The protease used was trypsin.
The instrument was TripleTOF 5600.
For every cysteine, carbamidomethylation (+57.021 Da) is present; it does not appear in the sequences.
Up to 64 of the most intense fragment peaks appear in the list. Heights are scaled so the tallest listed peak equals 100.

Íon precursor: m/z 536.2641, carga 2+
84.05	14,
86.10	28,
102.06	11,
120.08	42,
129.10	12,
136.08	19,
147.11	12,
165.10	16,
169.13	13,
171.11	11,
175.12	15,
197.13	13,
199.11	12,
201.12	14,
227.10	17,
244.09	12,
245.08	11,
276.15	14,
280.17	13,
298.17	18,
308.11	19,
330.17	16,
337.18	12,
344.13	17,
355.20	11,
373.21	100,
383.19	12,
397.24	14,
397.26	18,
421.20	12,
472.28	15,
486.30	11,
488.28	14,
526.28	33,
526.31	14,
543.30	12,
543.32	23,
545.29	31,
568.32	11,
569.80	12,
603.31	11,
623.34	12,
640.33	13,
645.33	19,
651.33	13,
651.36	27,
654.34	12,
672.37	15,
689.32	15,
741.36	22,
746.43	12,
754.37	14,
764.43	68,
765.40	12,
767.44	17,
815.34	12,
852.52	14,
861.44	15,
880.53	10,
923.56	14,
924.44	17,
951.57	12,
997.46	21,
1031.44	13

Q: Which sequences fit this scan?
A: FCLYLAER
Certainty: 0.95
Competing matches: none

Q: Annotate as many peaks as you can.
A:
| m/z | ion |
|---|---|
| 84.05 | E-H2O immonium |
| 86.10 | L/I immonium |
| 102.06 | E immonium |
| 120.08 | F immonium |
| 136.08 | Y immonium |
| 175.12 | y1 |
| 308.11 | b2 |
| 421.20 | b3 |
| 488.28 | y4 |
| 651.36 | y5 |
| 746.43 | y6-H2O |
| 764.43 | y6 |